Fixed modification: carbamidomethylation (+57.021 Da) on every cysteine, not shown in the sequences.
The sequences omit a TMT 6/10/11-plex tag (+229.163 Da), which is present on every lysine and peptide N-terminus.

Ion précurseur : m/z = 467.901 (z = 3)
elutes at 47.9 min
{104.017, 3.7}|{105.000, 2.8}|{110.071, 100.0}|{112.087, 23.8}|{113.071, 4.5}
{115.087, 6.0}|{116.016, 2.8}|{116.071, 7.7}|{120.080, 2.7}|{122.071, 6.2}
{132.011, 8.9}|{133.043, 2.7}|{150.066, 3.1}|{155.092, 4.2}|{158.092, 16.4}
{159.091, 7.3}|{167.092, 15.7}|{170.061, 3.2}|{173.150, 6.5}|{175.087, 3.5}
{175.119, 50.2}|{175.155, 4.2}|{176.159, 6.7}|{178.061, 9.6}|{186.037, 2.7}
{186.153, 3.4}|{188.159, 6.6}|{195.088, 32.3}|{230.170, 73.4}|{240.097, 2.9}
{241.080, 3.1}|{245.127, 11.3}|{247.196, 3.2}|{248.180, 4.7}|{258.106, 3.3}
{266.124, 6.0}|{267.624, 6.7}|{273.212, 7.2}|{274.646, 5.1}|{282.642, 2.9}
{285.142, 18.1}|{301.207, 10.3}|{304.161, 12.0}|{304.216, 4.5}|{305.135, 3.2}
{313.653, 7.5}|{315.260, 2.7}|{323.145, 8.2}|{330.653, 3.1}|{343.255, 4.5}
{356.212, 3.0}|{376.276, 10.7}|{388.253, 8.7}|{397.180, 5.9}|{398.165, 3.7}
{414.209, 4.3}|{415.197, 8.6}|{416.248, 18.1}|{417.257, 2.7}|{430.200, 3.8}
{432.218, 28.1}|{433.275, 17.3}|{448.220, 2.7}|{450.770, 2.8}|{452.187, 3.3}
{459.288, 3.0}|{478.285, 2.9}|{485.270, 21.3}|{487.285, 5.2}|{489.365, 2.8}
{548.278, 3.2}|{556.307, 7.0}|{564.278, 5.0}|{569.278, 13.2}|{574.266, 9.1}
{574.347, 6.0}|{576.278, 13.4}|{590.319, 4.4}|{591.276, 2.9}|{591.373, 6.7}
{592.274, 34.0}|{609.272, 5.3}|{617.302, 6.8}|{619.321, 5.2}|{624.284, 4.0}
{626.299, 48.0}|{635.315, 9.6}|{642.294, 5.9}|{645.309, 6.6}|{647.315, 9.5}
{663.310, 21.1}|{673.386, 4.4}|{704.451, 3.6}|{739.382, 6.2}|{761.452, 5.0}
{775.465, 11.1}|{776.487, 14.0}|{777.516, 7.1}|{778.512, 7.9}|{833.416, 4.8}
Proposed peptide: W(+15.99)CAIGHQER
Confidence: low, 40%
Alternatives: none
Measured neutral mass: 1400.681 Da
Explained peaks:
175.119,y1
304.161,y2
432.218,y3
569.278,y4
285.142,y4++
626.299,y5
313.653,y5++
739.382,y6
592.274,b2
663.310,b3
833.416,b5
158.092,y1-NH3
414.209,y3-H2O
415.197,y3-NH3
609.272,y5-NH3
574.266,b2-H2O
564.278,a2
635.315,a3
167.092,GH-CO internal
195.088,GH internal
240.097,QE-H2O internal
258.106,QE internal
266.124,HQ internal
323.145,GHQ internal
452.187,GHQE internal
110.071,H immonium
112.087,R-NH3 immonium
133.043,C(cam) immonium
159.091,W immonium
230.170,intact tag

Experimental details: Sample from Bos taurus. The sample: strain: Holstein; material: blood plasma. Protein cleavage by trypsin. Instrument of acquisition: Q Exactive Plus.